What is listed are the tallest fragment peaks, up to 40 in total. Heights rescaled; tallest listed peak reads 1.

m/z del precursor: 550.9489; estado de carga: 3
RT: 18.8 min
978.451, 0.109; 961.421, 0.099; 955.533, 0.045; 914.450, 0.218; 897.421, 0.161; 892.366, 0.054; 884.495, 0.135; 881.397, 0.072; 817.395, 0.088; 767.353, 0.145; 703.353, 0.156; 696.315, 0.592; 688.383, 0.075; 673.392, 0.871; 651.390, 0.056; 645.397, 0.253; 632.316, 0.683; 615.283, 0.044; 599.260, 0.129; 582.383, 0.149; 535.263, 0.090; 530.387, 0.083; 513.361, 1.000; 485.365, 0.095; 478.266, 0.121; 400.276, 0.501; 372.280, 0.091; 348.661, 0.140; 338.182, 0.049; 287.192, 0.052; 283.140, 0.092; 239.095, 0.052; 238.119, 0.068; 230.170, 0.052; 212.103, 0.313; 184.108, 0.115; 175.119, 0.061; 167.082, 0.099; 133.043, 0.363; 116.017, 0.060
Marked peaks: b3 (513.361); b4 (673.392); y5-64 (632.316); y5 (696.315); b2 (400.276); imm(C(cam)) (133.043); PN internal (212.103); a4 (645.397); y8-64 (914.450); y6-64 (703.353); y6 (767.353); y5^2+ (348.661); b6 (884.495); y4 (599.260); PN-28 internal (184.108); y8 (978.451); y8-17 (961.421); a3 (485.365); PNA internal (283.140); a2 (372.280); y4-64 (535.263); y7-64 (817.395); y7 (881.397); y1 (175.119); cleaved tag (230.170); b1 (287.192); y2 (338.182); b7 (955.533)
Sequence: (+229.16)-GLLC(+57.02)PNAPNM(+15.99)YR 0.99
Modified residues: a TMT 6/10/11-plex tag on the N-terminus, carbamidomethylation on C4 and oxidation on M10 | Formula: C68[13C]4H116N19[15N]O20S2 | Error: +1.7 ppm | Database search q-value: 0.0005 | Observed mass: 1649.825 Da | Residues the ladder does not order: N9-M10

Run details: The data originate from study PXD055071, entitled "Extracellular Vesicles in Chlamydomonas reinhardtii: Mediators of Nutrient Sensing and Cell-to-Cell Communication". Sampled organism(s): Chlamydomonas reinhardtii. The sample: material: extracellular vesicles from culture medium. Cleavage enzyme: trypsin. Acquisition details: instrument Orbitrap Fusion, fragmentation HCD.